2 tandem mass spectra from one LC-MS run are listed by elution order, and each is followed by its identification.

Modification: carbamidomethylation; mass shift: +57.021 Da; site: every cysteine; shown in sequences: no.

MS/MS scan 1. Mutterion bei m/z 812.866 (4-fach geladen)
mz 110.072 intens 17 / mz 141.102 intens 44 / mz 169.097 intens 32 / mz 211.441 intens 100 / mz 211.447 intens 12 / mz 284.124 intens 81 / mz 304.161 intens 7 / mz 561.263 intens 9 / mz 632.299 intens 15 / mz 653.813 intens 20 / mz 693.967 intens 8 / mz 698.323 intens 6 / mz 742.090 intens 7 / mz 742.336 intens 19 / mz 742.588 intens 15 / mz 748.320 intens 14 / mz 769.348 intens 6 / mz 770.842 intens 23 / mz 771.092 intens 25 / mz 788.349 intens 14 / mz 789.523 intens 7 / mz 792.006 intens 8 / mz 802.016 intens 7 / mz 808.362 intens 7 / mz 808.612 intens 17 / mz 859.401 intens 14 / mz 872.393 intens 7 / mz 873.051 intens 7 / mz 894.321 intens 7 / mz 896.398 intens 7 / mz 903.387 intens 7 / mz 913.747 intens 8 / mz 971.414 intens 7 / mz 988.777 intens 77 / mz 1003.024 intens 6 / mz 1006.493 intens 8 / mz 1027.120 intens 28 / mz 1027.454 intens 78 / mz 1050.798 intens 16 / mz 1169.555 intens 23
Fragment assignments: 304.161 -> y(2) | 561.263 -> y(5) | 632.299 -> y(6) | 1006.493 -> y(10) | 1169.555 -> y(11) | 653.813 -> y(12) 2+ | 859.401 -> y(15) 2+ | 988.777 -> y(25) 3+ | 1027.120 -> y(26) 3+ | 1050.798 -> y(27) 3+ | 788.349 -> y(27) 4+ | 169.097 -> b(2) | 284.124 -> b(3) | 971.414 -> b(16) 2+ | 896.398 -> b(23) 3+ | 141.102 -> a(2) | 808.362 -> p-NH3 4+ | 110.072 -> immonium H | 808.612 -> p-NH3 4+ M+1 | 1027.454 -> y(26) 3+ M+1
Candidate sequences:
1) PADPEEQQSHHHHHHHHYGGLFAGAEER selected as M+1: 90%
Calculated monoisotopic mass: 3246.4265 Da; Explained intensity: 63%; Bond coverage: 10 of 27

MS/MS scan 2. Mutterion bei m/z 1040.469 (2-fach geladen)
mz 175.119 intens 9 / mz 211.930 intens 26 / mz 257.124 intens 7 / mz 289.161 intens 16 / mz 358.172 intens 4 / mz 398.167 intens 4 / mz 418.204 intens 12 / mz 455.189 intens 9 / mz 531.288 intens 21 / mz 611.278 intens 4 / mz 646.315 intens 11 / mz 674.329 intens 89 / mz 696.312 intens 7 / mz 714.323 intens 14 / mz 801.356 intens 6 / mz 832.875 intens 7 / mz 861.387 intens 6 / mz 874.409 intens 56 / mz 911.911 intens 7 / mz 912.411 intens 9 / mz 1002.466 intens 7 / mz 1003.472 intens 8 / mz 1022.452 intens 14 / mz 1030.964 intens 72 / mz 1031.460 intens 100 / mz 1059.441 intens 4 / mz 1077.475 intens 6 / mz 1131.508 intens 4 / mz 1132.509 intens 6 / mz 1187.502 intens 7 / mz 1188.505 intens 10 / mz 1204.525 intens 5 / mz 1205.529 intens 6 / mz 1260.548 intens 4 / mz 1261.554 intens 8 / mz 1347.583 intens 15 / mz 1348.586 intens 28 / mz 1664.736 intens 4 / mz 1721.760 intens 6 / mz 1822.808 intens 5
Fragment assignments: 175.119 -> y(1) | 289.161 -> y(2) | 418.204 -> y(3) | 531.288 -> y(4) | 646.315 -> y(5) | 874.409 -> y(7) | 1002.466 -> y(8) | 1131.508 -> y(9) | 1260.548 -> y(10) | 1347.583 -> y(11) | 1031.460 -> p-H2O 2+ | 1003.472 -> y(8) M+1
Candidate sequences:
1) ESEKMKSEEQPMDLENR: 99%
Calculated monoisotopic mass: 2078.9249 Da; Explained intensity: 41%; Bond coverage: 10 of 16

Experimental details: Organism(s): Homo sapiens. The study maps SUMOylation sites across the human proteome with a K0-SUMO enrichment strategy and examines co-modification with phosphorylation. U2OS cells were analysed in four replicates under control conditions and, as indicated by the CI label, after inhibition of cyclin-dependent kinases. Each sample was measured unfractionated and as seven fractions. Sample conditions: strain: U2OS; material: cells; extract: SUMO-modified peptides enriched; method: Q Exactive HF, unfractionated; fraction: unfractionated. Peptides were generated by digestion with trypsin. Fragmentation mode: HCD.